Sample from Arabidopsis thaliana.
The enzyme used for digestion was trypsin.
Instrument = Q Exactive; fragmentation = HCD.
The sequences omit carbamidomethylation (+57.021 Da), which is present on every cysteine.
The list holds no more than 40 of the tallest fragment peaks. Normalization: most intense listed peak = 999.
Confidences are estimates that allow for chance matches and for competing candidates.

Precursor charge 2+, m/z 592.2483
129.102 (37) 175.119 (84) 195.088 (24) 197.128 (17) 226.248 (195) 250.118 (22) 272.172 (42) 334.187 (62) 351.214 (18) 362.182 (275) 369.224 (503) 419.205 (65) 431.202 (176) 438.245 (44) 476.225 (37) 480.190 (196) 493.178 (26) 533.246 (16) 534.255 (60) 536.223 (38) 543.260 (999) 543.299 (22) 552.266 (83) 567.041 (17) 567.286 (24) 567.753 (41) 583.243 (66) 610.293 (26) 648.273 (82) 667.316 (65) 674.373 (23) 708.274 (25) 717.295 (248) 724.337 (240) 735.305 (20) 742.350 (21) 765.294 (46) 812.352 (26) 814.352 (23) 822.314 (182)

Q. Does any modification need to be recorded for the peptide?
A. Yes. The peptide carries the following: cyclisation to pyroglutamate on the N-terminus and phosphorylation on S8.

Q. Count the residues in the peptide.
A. Its length is 11 residues.

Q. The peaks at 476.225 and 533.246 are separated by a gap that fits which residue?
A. The residue matching the gap of 57.021 is glycine (G), residue mass 57.021.

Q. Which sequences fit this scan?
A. [-17.0265]-QIHGGGDS[+79.9663]PPR
Match confidence: 99%

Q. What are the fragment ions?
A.
175.119  y1
195.088  int. HG
197.128  a2
272.172  y2
334.187  a3
351.214  y3-18
362.182  b3
369.224  y3
419.205  b4
431.202  y9-98^2
438.245  y4-98
476.225  b5
480.190  y9^2
533.246  b6
536.223  y4
543.260  precursor-98^2
583.243  precursor-18^2
610.293  y6-98
648.273  b7
667.316  y7-98
708.274  y6
717.295  b8-98
724.337  y8-98
765.294  y7
814.352  b9-98
822.314  y8

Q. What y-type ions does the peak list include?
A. y1, y2, y3, y4, y6, y7, y8 and y9.

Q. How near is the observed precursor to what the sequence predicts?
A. Calculation gives m/z 592.2482, hence an error of +0.1 ppm.

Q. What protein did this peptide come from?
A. AT-hook motif nuclear-localized protein 20 (AHL20, Q8GWQ2), residues 227 to 237.

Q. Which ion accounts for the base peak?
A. The peak at m/z 543.260 is precursor-98^2: the whole peptide after loss of phosphoric acid.